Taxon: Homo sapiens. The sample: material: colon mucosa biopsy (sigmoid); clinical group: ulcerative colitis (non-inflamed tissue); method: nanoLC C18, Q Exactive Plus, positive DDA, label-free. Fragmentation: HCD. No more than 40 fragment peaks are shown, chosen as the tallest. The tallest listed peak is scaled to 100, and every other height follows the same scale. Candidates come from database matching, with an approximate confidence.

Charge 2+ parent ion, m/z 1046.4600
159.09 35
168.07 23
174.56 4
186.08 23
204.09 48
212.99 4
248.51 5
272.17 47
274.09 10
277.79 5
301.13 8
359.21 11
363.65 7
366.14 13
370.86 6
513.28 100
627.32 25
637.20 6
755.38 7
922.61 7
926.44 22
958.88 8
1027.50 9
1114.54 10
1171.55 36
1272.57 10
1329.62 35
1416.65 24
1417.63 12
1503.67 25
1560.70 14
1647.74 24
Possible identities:
1. GSWNSGSSGTGSTGNQNPGSPR (prob. 99%)
Mods: none
Chemical formula: C82H126N30O35
Source protein: Fibrinogen alpha chain (FGA, P02671)
Neutral mass: 2090.905 Da
Identified fragments:
ion	m/z
y2	272.17
y3	359.21
y5	513.28
y6	627.32
y7	755.38
y9	926.44
y10	1027.50
y11	1114.54
y12	1171.55
y14	1329.62
y15	1416.65
y16	1503.67
y17	1560.70
y18	1647.74
WN internal	301.13
Imm-W	159.09